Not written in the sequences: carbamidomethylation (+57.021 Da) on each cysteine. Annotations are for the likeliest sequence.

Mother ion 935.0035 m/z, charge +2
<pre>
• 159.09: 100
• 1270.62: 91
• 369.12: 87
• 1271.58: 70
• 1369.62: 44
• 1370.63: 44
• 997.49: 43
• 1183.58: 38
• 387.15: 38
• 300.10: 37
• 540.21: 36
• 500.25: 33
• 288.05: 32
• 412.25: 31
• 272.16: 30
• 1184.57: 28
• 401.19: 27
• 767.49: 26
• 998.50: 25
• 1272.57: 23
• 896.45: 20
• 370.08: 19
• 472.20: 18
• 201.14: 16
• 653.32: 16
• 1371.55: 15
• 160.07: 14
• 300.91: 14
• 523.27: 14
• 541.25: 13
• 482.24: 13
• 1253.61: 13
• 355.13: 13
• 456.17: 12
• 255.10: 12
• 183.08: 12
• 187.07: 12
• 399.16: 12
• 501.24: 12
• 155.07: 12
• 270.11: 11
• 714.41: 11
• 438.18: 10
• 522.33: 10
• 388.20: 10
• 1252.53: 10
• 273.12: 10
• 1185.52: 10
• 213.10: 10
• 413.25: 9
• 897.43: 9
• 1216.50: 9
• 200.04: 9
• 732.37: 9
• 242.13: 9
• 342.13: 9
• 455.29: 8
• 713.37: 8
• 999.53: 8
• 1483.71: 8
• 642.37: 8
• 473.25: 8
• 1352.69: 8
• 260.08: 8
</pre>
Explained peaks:
m/z 159.09: imm. W
m/z 1270.62: y11+
m/z 369.12: b3-H2O+
m/z 1271.58: y11+ isotope
m/z 1369.62: y12+
m/z 1370.63: y12+ isotope
m/z 997.49: y9+
m/z 1183.58: y10+
m/z 387.15: b3+
m/z 540.21: y5+
m/z 500.25: b4+
m/z 412.25: y4+
m/z 1184.57: y10+ isotope
m/z 767.49: y7+
m/z 998.50: y9+ isotope
m/z 896.45: y8+
m/z 370.08: b3-H2O+ isotope
m/z 472.20: a4+
m/z 201.14: b2+
m/z 653.32: y6+
m/z 523.27: y5-NH3+
m/z 541.25: y5+ isotope
m/z 482.24: b4-H2O+
m/z 1253.61: y11-NH3+
m/z 355.13: y3+
m/z 183.08: b2-H2O+
m/z 501.24: b4+ isotope
m/z 155.07: y1+
m/z 522.33: y5-H2O+
m/z 388.20: b3+ isotope
m/z 413.25: y4+ isotope
m/z 897.43: y8+ isotope
m/z 1216.50: b10+
m/z 1352.69: y12-NH3+
Sequence: VTWLVSWTENIQGSIK[Label:13C(6)15N(2)]
Estimated probability: 99%
Chemical formula: C80[13C]6H133N19[15N]2O25
Calculated mass: 1867.9923 Da
Protein match: DNA topoisomerase 1 (TOP1, P11387)
Neutral mass: 1867.992 Da

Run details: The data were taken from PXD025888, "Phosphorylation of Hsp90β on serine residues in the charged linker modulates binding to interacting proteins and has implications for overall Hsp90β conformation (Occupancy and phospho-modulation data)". Source organism: Homo sapiens. Data acquired on Orbitrap Fusion. The fragment scans are low resolution (about ±0.5 m/z).